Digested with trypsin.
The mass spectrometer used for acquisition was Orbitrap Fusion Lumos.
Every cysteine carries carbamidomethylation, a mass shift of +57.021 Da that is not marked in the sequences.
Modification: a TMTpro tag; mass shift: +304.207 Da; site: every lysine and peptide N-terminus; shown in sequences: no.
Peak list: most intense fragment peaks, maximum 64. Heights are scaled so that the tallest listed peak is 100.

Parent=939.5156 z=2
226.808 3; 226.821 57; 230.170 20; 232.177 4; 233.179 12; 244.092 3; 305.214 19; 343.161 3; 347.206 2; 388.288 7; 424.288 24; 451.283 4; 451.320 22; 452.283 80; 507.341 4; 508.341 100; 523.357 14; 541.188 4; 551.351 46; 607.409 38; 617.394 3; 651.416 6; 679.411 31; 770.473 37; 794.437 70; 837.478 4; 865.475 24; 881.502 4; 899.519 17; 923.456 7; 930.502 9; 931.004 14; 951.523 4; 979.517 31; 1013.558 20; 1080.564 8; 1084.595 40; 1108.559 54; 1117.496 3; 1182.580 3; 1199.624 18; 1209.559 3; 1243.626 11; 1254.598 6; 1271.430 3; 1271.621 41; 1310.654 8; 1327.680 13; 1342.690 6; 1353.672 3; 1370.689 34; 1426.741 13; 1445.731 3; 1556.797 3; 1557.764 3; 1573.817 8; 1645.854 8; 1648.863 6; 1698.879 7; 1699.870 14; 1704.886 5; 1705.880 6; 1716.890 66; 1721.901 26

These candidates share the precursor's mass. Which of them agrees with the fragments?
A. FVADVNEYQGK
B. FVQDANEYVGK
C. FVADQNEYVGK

Answer: B

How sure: high
Annotated peaks:
mz,ion
244.092,QD internal
305.214,intact tag
343.161,VQD internal
424.288,a1
451.320,y1
452.283,b1
508.341,y2
523.357,a2
551.351,b2
607.409,y3
651.416,a3
679.411,b3
770.473,y4
794.437,b4
837.478,a5
865.475,b5
881.502,y5-H2O
899.519,y5
931.004,p-NH3^2+
951.523,a6
979.517,b6
1013.558,y6
1080.564,a7
1084.595,y7
1108.559,b7
1199.624,y8
1243.626,a8
1254.598,b8-NH3
1271.621,b8
1310.654,y9-NH3
1327.680,y9
1342.690,a9
1353.672,b9-NH3
1370.689,b9
1426.741,y10